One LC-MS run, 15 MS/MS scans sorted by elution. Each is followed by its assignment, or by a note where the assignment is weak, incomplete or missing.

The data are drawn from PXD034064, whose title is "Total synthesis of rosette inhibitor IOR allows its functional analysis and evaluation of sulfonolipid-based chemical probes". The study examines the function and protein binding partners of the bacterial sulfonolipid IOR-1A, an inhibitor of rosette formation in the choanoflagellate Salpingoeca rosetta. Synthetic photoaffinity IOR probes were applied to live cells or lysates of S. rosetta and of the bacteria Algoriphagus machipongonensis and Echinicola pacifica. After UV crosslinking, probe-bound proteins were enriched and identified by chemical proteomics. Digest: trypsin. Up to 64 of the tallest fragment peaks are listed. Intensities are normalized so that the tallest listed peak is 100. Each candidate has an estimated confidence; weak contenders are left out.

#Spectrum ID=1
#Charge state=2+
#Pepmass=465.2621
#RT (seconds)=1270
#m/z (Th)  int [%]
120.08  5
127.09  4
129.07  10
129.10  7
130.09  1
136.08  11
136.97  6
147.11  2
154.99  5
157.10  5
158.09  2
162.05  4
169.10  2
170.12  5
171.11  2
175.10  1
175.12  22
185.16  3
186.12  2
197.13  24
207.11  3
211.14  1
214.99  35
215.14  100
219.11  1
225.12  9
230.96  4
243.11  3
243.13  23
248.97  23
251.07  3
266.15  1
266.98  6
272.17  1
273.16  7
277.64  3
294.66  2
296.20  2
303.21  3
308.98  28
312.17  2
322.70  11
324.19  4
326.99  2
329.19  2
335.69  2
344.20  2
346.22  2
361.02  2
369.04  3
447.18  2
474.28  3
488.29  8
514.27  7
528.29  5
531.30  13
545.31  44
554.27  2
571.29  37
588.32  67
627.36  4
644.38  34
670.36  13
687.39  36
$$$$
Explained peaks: {"175.12": "y_1", "346.22": "y_2", "474.28": "y_3", "531.30": "y_4", "266.15": "y_4^2+", "588.32": "y_5", "294.66": "y_5^2+", "687.39": "y_6", "344.20": "y_6^2+", "243.13": "b_2", "158.09": "y_1-NH3", "329.19": "y_2-NH3", "514.27": "y_4-NH3", "571.29": "y_5-NH3", "670.36": "y_6-NH3", "335.69": "y_6-NH3^2+", "225.12": "b_2-H2O", "324.19": "b_3-H2O", "215.14": "a_2", "129.10": "internal-VG-CO", "157.10": "internal-VG", "243.11": "internal-GGQ"}
Peptide call: EIVGGQK[Carbamyl]R (good, 90%)
Bonds covered: 6 of 7; Protein match: Uncharacterized protein (PTSG_02304, F2U1T7); Protein positions: 637-644; Organism: Salpingoeca rosetta

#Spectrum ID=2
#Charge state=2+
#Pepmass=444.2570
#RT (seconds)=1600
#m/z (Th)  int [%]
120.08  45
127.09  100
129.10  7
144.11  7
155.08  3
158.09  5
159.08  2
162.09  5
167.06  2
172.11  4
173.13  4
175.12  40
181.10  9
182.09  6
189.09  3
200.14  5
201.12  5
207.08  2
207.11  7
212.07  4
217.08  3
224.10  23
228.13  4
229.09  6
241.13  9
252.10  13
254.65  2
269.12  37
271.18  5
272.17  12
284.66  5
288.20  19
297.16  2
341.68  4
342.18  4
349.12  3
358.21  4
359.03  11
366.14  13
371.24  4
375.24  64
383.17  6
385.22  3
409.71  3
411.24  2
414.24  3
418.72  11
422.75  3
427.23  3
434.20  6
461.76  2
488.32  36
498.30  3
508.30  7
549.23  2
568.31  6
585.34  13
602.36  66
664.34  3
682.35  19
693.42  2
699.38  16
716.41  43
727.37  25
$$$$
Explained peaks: {"175.12": "y_1", "288.20": "y_2", "375.24": "y_3", "488.32": "y_4", "602.36": "y_5", "716.41": "y_6", "172.11": "b_1", "158.09": "y_1-NH3", "271.18": "y_2-NH3", "358.21": "y_3-NH3", "585.34": "y_5-NH3", "699.38": "y_6-NH3", "269.12": "b_2-NH3", "383.17": "b_3-NH3", "144.11": "a_1", "173.13": "internal-LS-CO", "200.14": "internal-NL-CO", "201.12": "internal-LS", "228.13": "internal-NL", "229.09": "internal-NN", "342.18": "internal-NNL"}
Peptide call: [Carbamyl]-KNNLSIR (tentative, 45%); else K[Carbamyl]NNLSIR (tentative, 45%)
The fragments leave the site open.
Protein match: Ras2 (PTSG_04610, F2U7X6); Protein positions: 355-361; Organism: Salpingoeca rosetta

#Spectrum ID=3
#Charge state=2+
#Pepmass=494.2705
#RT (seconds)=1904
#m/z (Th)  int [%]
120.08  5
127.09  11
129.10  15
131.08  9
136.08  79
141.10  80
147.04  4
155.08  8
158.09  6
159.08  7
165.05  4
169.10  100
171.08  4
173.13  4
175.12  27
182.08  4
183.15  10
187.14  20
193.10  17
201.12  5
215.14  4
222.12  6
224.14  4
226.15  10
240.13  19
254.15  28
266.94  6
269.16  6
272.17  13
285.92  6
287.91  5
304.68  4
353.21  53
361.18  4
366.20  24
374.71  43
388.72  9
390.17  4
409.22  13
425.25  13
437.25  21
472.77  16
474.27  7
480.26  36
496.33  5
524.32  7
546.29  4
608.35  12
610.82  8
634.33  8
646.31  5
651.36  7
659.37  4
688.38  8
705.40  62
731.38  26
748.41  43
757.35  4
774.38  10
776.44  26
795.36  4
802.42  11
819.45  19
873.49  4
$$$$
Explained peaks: no assignments
Peptide call: no reliable match

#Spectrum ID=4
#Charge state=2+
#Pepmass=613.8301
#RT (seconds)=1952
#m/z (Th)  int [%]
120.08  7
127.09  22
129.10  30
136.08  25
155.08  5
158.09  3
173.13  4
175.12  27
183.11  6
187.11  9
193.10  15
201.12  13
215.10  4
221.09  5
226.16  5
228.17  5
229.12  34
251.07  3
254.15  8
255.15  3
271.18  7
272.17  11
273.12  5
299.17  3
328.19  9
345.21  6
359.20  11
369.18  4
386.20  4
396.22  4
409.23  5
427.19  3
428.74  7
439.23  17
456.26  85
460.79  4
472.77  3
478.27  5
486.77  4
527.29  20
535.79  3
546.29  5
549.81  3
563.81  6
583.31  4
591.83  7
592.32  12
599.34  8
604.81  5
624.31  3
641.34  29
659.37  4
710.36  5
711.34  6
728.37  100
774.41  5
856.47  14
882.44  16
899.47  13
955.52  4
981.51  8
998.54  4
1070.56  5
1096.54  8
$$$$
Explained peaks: no assignments
Peptide call: unknown

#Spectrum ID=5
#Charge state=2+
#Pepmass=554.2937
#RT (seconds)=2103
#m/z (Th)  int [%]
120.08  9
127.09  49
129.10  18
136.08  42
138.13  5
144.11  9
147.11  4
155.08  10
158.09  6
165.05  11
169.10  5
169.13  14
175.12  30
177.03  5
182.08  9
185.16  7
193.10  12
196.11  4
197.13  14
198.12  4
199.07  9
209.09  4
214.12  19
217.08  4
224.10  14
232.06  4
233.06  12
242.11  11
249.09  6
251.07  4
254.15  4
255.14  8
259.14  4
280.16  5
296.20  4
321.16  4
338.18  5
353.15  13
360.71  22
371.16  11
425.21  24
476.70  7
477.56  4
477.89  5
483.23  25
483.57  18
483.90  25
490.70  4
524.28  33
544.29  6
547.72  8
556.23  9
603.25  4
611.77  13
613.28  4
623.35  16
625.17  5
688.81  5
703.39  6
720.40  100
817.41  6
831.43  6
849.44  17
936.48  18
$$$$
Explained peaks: {"175.12": "y_1", "338.18": "y_2", "425.21": "y_3", "524.28": "y_4", "623.35": "y_5", "720.40": "y_6", "360.71": "y_6^2+", "849.44": "y_7", "936.48": "y_8", "259.14": "b_2", "158.09": "y_1-NH3", "321.16": "y_2-NH3", "831.43": "y_7-H2O", "242.11": "b_2-NH3", "371.16": "b_3-NH3", "144.11": "a_1", "169.13": "internal-PV-CO", "197.13": "internal-PV", "199.07": "internal-SE-H2O", "217.08": "internal-SE", "296.20": "internal-PVV", "136.08": "imm. Y"}
Peptide call: K[Carbamyl]SEPVVSYR (tentative, 60%); else [Carbamyl]-KSEPVVSYR (speculative, 25%)
The fragments leave the site open.

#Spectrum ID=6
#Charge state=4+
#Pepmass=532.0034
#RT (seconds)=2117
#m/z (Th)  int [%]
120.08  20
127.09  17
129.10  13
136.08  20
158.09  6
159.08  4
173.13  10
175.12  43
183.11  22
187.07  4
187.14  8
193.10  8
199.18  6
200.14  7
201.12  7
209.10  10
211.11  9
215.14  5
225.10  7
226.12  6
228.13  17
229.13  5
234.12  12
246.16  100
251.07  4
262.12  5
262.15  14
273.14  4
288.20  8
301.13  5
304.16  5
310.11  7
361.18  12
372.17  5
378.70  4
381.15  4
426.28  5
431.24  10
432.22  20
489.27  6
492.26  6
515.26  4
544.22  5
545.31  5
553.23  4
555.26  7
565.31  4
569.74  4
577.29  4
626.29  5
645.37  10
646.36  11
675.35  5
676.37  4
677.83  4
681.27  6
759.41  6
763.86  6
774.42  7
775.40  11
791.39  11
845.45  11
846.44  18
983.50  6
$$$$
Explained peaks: {"175.12": "y_1", "246.16": "y_2", "361.18": "y_3", "432.22": "y_4", "545.31": "y_5", "646.36": "y_6", "775.40": "y_7", "846.44": "y_8", "983.50": "y_9", "492.26": "y_9^2+", "677.83": "y_12^2+", "763.86": "y_14^2+", "555.26": "y_15^3+", "228.13": "b_2", "158.09": "y_1-NH3", "229.13": "y_2-NH3", "211.11": "b_2-NH3", "200.14": "a_2", "159.08": "internal-AN[Deamidated]-CO", "187.07": "internal-AN[Deamidated]", "187.14": "internal-TI-CO", "209.10": "internal-HA", "215.14": "internal-TI", "225.10": "internal-SH", "234.12": "internal-NF-CO", "262.12": "internal-NF", "273.14": "internal-YH-CO", "301.13": "internal-YH", "310.11": "internal-HGD", "372.17": "internal-FSH", "381.15": "internal-GDHA", "120.08": "imm. F", "136.08": "imm. Y"}
Peptide call: LNFSHGDHAYHAETIAN[Deamidated]AR (firm, 99%)
Bonds covered: 13 of 18; Protein match: Pyruvate kinase (PTSG_00497, F2TWM6); Protein positions: 73-91; Organism: Salpingoeca rosetta

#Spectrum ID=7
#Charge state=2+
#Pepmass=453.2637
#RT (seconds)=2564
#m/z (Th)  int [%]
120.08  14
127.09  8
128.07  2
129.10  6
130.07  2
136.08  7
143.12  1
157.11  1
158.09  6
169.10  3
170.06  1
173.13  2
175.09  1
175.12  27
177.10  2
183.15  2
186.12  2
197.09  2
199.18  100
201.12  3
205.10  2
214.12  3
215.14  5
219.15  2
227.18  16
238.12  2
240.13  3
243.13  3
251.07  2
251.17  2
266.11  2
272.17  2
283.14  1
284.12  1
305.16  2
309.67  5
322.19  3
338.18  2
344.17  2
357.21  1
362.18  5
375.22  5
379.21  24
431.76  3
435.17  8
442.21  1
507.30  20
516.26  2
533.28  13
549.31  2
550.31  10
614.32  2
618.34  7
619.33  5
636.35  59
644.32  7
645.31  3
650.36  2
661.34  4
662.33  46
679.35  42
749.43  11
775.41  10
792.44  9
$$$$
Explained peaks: {"175.12": "y_1", "322.19": "y_2", "379.21": "y_3", "550.31": "y_4", "679.35": "y_5", "792.44": "y_6", "227.18": "b_2", "157.11": "y_1-H2O", "158.09": "y_1-NH3", "305.16": "y_2-NH3", "362.18": "y_3-NH3", "533.28": "y_4-NH3", "661.34": "y_5-H2O", "662.33": "y_5-NH3", "775.41": "y_6-NH3", "199.18": "a_2", "177.10": "internal-GF-CO", "205.10": "internal-GF", "215.14": "internal-IE-CO", "243.13": "internal-IE", "120.08": "imm. F"}
Peptide call: LIEK[Carbamyl]GFR (good, 90%)
Bonds covered: 6 of 6

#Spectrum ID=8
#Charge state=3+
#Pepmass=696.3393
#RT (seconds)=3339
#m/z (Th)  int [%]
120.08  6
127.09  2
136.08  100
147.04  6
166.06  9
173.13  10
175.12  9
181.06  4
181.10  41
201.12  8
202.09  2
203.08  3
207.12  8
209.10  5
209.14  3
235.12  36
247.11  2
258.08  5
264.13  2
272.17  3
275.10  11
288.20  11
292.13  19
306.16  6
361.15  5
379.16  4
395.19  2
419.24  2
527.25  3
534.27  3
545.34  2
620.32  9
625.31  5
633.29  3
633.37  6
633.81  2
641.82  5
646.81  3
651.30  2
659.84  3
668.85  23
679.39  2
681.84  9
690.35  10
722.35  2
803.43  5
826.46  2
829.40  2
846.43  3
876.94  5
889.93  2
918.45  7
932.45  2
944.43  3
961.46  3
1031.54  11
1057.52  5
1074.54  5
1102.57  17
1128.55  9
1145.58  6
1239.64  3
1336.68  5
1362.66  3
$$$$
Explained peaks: no assignments
Peptide call: not identified

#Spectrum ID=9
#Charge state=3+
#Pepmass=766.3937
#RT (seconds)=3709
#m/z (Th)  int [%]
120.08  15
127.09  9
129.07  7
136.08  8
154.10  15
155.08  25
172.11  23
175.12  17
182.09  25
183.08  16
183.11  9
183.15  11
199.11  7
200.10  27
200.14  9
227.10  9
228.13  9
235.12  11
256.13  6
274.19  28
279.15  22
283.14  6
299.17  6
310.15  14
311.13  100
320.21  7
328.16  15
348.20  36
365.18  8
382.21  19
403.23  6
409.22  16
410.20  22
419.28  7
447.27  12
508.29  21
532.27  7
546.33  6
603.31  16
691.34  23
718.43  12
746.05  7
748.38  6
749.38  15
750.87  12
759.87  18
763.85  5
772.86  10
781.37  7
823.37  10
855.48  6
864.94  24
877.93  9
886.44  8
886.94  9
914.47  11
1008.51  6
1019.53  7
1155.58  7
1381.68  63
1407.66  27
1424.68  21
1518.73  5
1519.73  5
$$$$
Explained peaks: no assignments
Peptide call: unidentified

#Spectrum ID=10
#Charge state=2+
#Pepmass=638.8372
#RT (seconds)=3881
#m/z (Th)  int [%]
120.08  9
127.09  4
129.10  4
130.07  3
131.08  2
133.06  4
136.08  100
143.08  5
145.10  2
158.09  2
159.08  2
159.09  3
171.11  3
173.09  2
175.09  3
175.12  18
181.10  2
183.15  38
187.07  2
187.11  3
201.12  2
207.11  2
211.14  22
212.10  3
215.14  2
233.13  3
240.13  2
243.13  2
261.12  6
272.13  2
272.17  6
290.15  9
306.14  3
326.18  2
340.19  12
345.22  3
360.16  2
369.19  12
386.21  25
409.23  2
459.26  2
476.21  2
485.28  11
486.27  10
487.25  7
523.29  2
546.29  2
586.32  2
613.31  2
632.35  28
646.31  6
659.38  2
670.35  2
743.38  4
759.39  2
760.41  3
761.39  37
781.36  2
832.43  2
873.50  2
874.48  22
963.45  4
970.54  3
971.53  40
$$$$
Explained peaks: {"175.12": "y_1", "386.21": "y_3", "485.28": "y_4", "632.35": "y_5", "761.39": "y_6", "874.48": "y_7", "971.53": "y_8", "486.27": "y_8^2+", "143.08": "b_2", "306.14": "b_3", "158.09": "y_1-NH3", "272.13": "y_2-NH3", "369.19": "y_3-NH3", "183.15": "internal-PL-CO", "211.14": "internal-PL", "212.10": "internal-PN", "215.14": "internal-LQ[Deamidated]-CO", "233.13": "internal-YP-CO", "243.13": "internal-LQ[Deamidated]", "261.12": "internal-YP", "340.19": "internal-PLQ[Deamidated]", "487.25": "internal-PLQ[Deamidated]F", "586.32": "internal-PLQ[Deamidated]FV", "120.08": "imm. F", "136.08": "imm. Y"}
Peptide call: AAYPLQ[Deamidated]FVPNR (firm, 99%)
Bonds covered: 8 of 10; Protein match: phosphoenolpyruvate carboxykinase (ATP) (PTSG_03233, F2U4L5); Protein positions: 353-363; Organism: Salpingoeca rosetta

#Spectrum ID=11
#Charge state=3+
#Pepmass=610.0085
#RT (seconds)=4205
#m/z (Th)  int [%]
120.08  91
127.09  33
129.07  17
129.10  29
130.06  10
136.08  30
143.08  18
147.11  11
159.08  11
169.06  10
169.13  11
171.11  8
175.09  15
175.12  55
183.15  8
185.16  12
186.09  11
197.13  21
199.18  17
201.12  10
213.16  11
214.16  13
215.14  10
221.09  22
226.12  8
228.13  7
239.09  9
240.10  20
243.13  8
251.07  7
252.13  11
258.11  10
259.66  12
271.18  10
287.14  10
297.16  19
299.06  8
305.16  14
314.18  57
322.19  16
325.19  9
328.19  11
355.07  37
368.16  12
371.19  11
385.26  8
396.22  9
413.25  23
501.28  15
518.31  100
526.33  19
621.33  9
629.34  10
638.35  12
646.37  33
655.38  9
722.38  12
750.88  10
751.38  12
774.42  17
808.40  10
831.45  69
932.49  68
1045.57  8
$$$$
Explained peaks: {"175.12": "y_1", "322.19": "y_2", "518.31": "y_4", "259.66": "y_4^2+", "646.37": "y_5", "774.42": "y_6", "831.45": "y_7", "932.49": "y_8", "1045.57": "y_9", "143.08": "b_2", "314.18": "b_3", "413.25": "b_4", "526.33": "b_5", "655.38": "b_6", "328.19": "b_6^2+", "305.16": "y_2-NH3", "501.28": "y_4-NH3", "629.34": "y_5-NH3", "297.16": "b_3-NH3", "396.22": "b_4-NH3", "638.35": "b_6-NH3", "385.26": "a_4", "159.08": "internal-TG", "169.13": "internal-PV-CO", "185.16": "internal-VL-CO", "186.09": "internal-GQ", "197.13": "internal-PV", "213.16": "internal-VL", "215.14": "internal-LT", "226.12": "internal-QP", "240.10": "internal-EQ-H2O", "243.13": "internal-LE", "258.11": "internal-EQ", "271.18": "internal-K[Carbamyl]V", "287.14": "internal-TGQ", "325.19": "internal-QPV", "371.19": "internal-LEQ", "120.08": "imm. F"}
Peptide call: AAK[Carbamyl]VLEQLTGQQPVFR (tentative, 60%); else [Carbamyl]-AAKVLEQLTGQQPVFR (speculative, 30%)
The fragments leave the site open.
Protein match: 60S ribosomal protein L11 (PTSG_03438, F2U572); Protein positions: 31-46; Organism: Salpingoeca rosetta

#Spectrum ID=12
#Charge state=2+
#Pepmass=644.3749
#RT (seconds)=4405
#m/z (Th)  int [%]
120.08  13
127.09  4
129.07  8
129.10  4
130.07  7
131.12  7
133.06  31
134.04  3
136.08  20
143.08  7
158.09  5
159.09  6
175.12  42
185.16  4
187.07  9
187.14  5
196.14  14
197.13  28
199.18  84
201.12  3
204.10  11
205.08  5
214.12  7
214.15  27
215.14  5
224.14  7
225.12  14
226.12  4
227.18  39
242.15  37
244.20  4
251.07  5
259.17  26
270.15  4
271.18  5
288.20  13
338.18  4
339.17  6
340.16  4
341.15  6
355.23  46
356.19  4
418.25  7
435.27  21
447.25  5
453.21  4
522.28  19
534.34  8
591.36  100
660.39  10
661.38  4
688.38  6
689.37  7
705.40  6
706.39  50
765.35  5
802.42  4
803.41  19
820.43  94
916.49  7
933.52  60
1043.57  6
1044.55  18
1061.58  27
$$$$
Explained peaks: {"175.12": "y_1", "288.20": "y_2", "435.27": "y_3", "534.34": "y_4", "591.36": "y_5", "706.39": "y_6", "820.43": "y_7", "933.52": "y_8", "1061.58": "y_9", "227.18": "b_2", "355.23": "b_3", "158.09": "y_1-NH3", "271.18": "y_2-NH3", "418.25": "y_3-NH3", "689.37": "y_6-NH3", "803.41": "y_7-NH3", "916.49": "y_8-NH3", "1044.55": "y_9-NH3", "199.18": "a_2", "214.15": "internal-LQ-CO", "242.15": "internal-LQ", "356.19": "internal-QIN", "120.08": "imm. F"}
Peptide call: LLQINN[Deamidated]GVFLR (firm, 98%)
Bonds covered: 9 of 10; Protein match: Ribosomal protein L7 (PTSG_04333, F2U889); Protein positions: 109-119; Organism: Salpingoeca rosetta

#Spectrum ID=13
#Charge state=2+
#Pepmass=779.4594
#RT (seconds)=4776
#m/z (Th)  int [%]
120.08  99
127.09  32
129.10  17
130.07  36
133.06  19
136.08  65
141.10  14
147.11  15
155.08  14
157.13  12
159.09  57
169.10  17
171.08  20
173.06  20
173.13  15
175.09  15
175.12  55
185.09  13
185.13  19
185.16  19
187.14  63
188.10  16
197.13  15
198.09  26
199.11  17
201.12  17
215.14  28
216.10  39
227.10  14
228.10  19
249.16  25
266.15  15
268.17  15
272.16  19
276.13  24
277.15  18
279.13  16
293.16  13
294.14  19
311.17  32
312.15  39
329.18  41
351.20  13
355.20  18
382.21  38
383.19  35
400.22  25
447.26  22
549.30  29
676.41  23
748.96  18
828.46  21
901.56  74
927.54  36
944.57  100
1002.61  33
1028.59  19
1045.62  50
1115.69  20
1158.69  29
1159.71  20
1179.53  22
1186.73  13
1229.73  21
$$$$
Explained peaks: {"175.12": "y_1", "676.41": "y_6", "944.57": "y_8", "1045.62": "y_9", "1158.69": "y_10", "1229.73": "y_11", "216.10": "b_2", "329.18": "b_3", "400.22": "b_4", "927.54": "y_8-NH3", "1028.59": "y_9-NH3", "198.09": "b_2-H2O", "311.17": "b_3-H2O", "312.15": "b_3-NH3", "382.21": "b_4-H2O", "383.19": "b_4-NH3", "188.10": "a_2", "157.13": "internal-LA-CO", "173.13": "internal-SL-CO", "185.13": "internal-LA", "187.14": "internal-LT-CO", "197.13": "internal-LT-H2O", "199.11": "internal-TP", "201.12": "internal-SL", "215.14": "internal-LT", "272.16": "internal-SLA", "120.08": "imm. F"}
Peptide call: QSLALTPK[Carbamyl]GLAIFR (good, 90%)
Bonds covered: 7 of 13; Protein match: HRDC domain-containing protein (PTSG_07367, F2UJ77); Protein positions: 467-480; Organism: Salpingoeca rosetta

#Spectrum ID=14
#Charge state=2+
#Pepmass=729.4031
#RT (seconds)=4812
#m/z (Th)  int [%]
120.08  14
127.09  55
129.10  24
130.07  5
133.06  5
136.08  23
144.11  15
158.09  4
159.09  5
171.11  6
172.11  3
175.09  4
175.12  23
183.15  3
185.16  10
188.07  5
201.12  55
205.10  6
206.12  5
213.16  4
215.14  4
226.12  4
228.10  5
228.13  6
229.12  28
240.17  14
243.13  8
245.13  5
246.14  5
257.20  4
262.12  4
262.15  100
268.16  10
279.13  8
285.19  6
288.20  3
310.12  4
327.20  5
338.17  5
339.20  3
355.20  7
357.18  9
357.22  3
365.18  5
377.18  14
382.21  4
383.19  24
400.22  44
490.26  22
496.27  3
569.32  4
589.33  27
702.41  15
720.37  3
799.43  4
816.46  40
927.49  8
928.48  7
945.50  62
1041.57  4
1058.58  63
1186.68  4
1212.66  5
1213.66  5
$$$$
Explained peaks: {"175.12": "y_1", "262.15": "y_2", "377.18": "y_3", "490.26": "y_4", "589.33": "y_5", "702.41": "y_6", "816.46": "y_7", "945.50": "y_8", "1058.58": "y_9", "229.12": "b_2", "400.22": "b_3", "158.09": "y_1-NH3", "245.13": "y_2-NH3", "799.43": "y_7-NH3", "927.49": "y_8-H2O", "928.48": "y_8-NH3", "1212.66": "y_10-NH3", "382.21": "b_3-H2O", "383.19": "b_3-NH3", "496.27": "b_4-NH3", "201.12": "a_2", "185.16": "internal-LV-CO", "213.16": "internal-LV", "215.14": "internal-LE-CO", "228.13": "internal-NL", "243.13": "internal-LE", "257.20": "internal-LK[Carbamyl]-CO", "285.19": "internal-LK[Carbamyl]", "327.20": "internal-NLV", "357.18": "internal-LEN", "1213.66": "y_10-NH3 M+1"}
Peptide call: DLK[Carbamyl]LENLVLDSR (good, 90%)
Bonds covered: 10 of 11; Protein match: Serine/threonine protein kinase (PTSG_07039, F2UDV6); Protein positions: 219-230; Organism: Salpingoeca rosetta

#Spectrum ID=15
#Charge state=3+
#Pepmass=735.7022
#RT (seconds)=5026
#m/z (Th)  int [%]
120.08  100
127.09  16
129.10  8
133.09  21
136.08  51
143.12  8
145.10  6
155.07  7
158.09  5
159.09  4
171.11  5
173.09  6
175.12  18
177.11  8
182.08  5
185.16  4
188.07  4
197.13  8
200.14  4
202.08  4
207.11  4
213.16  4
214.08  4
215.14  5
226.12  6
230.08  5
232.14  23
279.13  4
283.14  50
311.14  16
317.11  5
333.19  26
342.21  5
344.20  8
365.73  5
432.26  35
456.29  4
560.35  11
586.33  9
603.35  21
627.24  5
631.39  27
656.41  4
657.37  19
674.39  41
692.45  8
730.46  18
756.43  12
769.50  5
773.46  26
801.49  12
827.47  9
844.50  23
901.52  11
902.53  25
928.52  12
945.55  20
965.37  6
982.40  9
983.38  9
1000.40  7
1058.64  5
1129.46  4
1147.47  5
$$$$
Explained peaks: no assignments
Peptide call: unassigned